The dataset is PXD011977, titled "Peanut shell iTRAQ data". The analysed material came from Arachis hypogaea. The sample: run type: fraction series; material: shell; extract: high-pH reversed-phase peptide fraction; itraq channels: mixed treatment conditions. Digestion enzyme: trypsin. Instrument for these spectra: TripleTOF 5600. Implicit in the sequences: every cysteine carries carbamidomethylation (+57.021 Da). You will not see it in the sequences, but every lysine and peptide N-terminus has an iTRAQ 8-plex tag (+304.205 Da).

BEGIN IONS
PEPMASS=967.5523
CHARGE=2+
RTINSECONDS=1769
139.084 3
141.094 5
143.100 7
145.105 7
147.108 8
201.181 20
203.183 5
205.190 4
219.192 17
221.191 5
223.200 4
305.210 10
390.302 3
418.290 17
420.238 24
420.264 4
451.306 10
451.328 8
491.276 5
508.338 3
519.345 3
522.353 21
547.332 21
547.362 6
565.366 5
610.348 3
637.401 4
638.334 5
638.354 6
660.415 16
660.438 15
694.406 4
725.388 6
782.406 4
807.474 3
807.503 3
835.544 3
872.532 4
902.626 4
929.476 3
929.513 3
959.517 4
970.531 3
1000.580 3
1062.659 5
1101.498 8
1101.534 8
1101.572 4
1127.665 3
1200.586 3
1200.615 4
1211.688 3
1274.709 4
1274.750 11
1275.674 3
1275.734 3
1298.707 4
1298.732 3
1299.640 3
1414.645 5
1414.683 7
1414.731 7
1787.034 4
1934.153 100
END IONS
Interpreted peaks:
451.306: y1 +K
694.406: y3 +EN
807.474: y4 +I
1274.709: y9
418.290: b1 +L
547.332: b2 +E
660.415: b3 +I
929.513: b6 +PDG
1127.665: b8 +VV
390.302: a1
519.345: a2
305.210: tag ion
Assignment: LEIPDGVVIENK
Conf.: very high, 99%
Mods: only the fixed ones; Mass error: -23.0 ppm